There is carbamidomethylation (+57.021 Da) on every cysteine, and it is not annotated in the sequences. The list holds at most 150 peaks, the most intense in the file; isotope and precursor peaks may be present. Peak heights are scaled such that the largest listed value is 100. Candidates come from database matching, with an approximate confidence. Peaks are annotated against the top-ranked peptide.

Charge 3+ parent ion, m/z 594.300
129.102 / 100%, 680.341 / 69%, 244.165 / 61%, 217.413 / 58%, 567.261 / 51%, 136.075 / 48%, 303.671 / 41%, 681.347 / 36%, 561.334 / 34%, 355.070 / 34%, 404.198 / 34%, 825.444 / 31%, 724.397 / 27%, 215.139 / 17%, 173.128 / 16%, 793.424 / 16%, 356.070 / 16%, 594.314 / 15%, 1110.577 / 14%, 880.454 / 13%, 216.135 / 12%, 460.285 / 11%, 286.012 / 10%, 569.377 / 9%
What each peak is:
- 244.165: y2
- 404.198: y3
- 567.261: y4
- 680.341: y5
- 793.424: y6
- 880.454: y7
- 129.102: y1-H2O
- 215.139: a2
- 136.075: imm(Y)
- 681.347: y5 13C
Ranked matches:
1) EIKNETGESLLYCPK (0.90)
Chemical formula: C77H125N19O27S | Cleavages seen: 6 of 14 | Protein match: 6-carboxy-5,6,7,8-tetrahydropterin synthase (queD, A0AAX1K453) | Position in protein: 7-21 | Protein's organism: Streptococcus mutans
Probable second peptide in the scan: KVEVSKDGLTYTATLR [z=3] - y4 460.285, y5 561.334, y6 724.397, y7 825.444, y10 1110.577

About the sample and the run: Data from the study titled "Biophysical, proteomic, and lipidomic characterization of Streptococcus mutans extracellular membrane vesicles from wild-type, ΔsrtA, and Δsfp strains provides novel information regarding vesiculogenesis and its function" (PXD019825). This sample is of Streptococcus mutans serotype C origin. Sample conditions: material: cytoplasmic membrane; medium: Terleckyj defined medium; genotype: wild type. The digesting enzyme was trypsin. What were the spectra measured on? Q Exactive HF.